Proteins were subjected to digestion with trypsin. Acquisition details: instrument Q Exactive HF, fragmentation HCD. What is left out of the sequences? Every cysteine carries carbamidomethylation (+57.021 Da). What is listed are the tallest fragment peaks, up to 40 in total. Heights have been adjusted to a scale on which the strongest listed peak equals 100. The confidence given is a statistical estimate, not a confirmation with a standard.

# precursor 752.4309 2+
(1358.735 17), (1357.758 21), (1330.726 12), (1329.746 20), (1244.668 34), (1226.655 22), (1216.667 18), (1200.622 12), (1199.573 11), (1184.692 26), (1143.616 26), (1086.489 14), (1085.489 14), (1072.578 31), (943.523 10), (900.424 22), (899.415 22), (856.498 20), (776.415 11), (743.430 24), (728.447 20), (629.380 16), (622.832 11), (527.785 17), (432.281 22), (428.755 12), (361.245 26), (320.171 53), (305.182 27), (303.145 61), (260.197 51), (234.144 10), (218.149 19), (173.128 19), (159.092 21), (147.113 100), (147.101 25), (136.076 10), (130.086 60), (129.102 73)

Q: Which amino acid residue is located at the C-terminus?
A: Lysine, symbol K.

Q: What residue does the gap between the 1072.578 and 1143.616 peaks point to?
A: That is a gap of 71.038, so it matches alanine (A) (residue mass 71.037).

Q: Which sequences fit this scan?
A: {"YRPLVVGASEATLK": 0.99}

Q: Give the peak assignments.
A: y1 +K = 147.113 | y2 +L = 260.197 | y3 +T = 361.245 | y4 +A = 432.281 | y8 = 776.415 | y12 = 1184.692 | b2 +YR = 320.171 | b5 +PLV = 629.380 | b6 +V = 728.447 | b8 +GA = 856.498 | b8 2+ = 428.755 | b10 +SE = 1072.578 | b11 +A = 1143.616 | b12 +T = 1244.668 | b12 2+ = 622.832 | b13 +L = 1357.758 | y1-H2O = 129.102 | y1-NH3 = 130.086 | b2-NH3 = 303.145 | b10-H2O 2+ = 527.785 | b12-H2O = 1226.655 | a12 = 1216.667 | a13 = 1329.746 | parent-H2O 2+ = 743.430 | immonium Y = 136.076

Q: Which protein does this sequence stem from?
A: Uncharacterized protein (CHLRE_01g025400v5, A0A2K3E6E5), residues 4680 to 4693.

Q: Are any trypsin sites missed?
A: Zero missed sites.